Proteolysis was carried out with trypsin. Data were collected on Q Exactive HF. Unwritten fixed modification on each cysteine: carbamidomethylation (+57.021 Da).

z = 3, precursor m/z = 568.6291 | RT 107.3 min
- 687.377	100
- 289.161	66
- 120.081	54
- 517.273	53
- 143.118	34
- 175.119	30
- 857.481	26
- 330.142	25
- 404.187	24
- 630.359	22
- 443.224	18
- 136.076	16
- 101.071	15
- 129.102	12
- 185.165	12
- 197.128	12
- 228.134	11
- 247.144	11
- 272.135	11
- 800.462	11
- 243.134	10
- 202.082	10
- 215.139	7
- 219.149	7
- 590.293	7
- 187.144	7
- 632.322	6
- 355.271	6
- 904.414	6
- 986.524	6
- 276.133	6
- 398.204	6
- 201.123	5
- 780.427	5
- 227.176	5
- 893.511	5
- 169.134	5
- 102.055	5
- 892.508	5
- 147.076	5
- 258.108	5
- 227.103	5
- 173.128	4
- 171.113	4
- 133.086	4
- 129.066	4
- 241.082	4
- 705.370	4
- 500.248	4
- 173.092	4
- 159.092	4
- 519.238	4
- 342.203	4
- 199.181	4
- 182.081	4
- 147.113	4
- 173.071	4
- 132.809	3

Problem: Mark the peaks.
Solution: y1 +R at 175.119; y2 +N at 289.161; y3 +D at 404.187; y4 +L at 517.273; y5 +L at 630.359; y6 +G at 687.377; y7 +L at 800.462; y8 +G at 857.481; y9 +E at 986.524; b2 +SN at 202.082; b3 +Q at 330.142; b4 +L at 443.224; b5 +F at 590.293; b8 +QEG at 904.414; y2-NH3 at 272.135; y4-NH3 at 500.248; int(GL-CO) at 143.118; int(GL) at 171.113; int(LL-CO) at 199.181; int(LL) at 227.176; int(GLG) at 228.134; int(QE) at 258.108; int(FQ) at 276.133; int(LLD) at 342.203; Q immonium at 101.071; E immonium at 102.055; F immonium at 120.081

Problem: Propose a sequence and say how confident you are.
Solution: SNQLFQEGLGLLDNR
Reliability: 99%

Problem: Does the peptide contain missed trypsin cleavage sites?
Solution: No, none.

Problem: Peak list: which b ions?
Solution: b2, b3, b4, b5 and b8.

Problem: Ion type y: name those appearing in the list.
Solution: y1, y2, y3, y4, y5, y6, y7, y8 and y9.

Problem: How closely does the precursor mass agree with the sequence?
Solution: The calculated m/z comes out at 568.6286, for an error of +1.0 ppm.